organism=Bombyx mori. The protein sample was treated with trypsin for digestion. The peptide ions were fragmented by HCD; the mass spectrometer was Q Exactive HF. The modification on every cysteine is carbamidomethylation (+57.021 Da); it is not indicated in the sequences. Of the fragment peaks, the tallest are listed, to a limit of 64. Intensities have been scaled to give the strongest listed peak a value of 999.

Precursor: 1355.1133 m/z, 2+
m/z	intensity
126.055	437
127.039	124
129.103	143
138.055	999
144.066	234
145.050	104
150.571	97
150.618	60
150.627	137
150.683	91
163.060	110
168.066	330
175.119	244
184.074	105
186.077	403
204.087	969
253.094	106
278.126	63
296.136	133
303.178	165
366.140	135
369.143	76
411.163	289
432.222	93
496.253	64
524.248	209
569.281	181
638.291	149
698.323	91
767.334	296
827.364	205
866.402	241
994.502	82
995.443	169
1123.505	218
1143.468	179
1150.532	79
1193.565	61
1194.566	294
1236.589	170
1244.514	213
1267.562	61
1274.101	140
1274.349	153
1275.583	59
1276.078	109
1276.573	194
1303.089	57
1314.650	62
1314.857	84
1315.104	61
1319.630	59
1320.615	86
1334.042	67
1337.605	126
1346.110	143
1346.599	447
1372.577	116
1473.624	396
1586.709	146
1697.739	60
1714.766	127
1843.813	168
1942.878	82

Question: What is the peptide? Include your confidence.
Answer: SAHDLNEVEQITQTSNDEEHEQR, probability 99%

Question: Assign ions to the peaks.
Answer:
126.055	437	?
127.039	124	?
129.103	143	?
138.055	999	?
144.066	234	?
145.050	104	?
150.571	97	?
150.618	60	?
150.627	137	?
150.683	91	?
163.060	110	?
168.066	330	?
175.119	244	y1
184.074	105	?
186.077	403	?
204.087	969	?
253.094	106	int HD
278.126	63	b3-H2O
296.136	133	b3
303.178	165	y2
366.140	135	?
369.143	76	?
411.163	289	b4
432.222	93	y3
496.253	64	a5
524.248	209	b5
569.281	181	y4
638.291	149	b6
698.323	91	y5
767.334	296	b7
827.364	205	y6
866.402	241	b8
994.502	82	?
995.443	169	b9
1123.505	218	b10
1143.468	179	y9
1150.532	79	?
1193.565	61	?
1194.566	294	?
1236.589	170	b11
1244.514	213	y10
1267.562	61	y21-NH3 2+
1274.101	140	?
1274.349	153	?
1275.583	59	?
1276.078	109	y21 2+
1276.573	194	y21 2+ isotope
1303.089	57	y22-NH3 2+
1314.650	62	?
1314.857	84	?
1315.104	61	?
1319.630	59	b12-H2O
1320.615	86	b12-NH3
1334.042	67	?
1337.605	126	?
1346.110	143	precursor-H2O 2+
1346.599	447	precursor-NH3 2+
1372.577	116	y11
1473.624	396	y12
1586.709	146	y13
1697.739	60	y14-NH3
1714.766	127	y14
1843.813	168	y15
1942.878	82	y16

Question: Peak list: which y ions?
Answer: y1, y2, y3, y4, y5, y6, y9, y10, y11, y12, y13, y14, y15, y16 and y21.